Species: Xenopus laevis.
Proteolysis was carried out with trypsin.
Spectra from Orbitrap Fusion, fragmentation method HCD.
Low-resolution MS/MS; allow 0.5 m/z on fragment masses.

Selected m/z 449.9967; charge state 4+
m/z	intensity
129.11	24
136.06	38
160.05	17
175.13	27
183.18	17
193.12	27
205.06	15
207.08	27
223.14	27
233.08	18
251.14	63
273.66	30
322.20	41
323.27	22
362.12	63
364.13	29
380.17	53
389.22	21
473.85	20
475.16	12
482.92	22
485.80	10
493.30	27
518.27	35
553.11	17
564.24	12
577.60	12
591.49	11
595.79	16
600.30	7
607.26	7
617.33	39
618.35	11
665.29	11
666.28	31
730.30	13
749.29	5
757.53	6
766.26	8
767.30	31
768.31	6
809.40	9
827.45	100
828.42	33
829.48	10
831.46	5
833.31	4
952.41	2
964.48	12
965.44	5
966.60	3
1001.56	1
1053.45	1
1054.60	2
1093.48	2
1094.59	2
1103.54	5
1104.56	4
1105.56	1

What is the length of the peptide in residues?
15 residues long.

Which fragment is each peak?
- 175.13: y1
- 389.22: y3
- 518.27: y4
- 617.33: y5
- 730.30: y6
- 827.45: y7
- 964.48: y8
- 482.92: y8²⁺
- 322.20: y8³⁺
- 1093.48: y9
- 595.79: y10²⁺
- 251.14: b2
- 380.17: b3
- 493.30: b4
- 607.26: b5
- 833.31: b7
- 485.80: b8²⁺
- 600.30: y5-NH3
- 233.08: b2-H2O
- 362.12: b3-H2O
- 475.16: b4-H2O
- 952.41: b8-H2O
- 223.14: a2
- 618.35: y5 isotope
- 828.42: y7 isotope
- 965.44: y8 isotope
- 1094.59: y9 isotope

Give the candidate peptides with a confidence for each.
{"HLEINPEHPIVETLR": 0.99}

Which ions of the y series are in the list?
y1, y3, y4, y5, y6, y7, y8, y9 and y10.

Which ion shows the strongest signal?
The peak at m/z 827.45 is the ion y7, which here means the last 7 residues (PIVETLR), charge 1+.

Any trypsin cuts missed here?
Zero.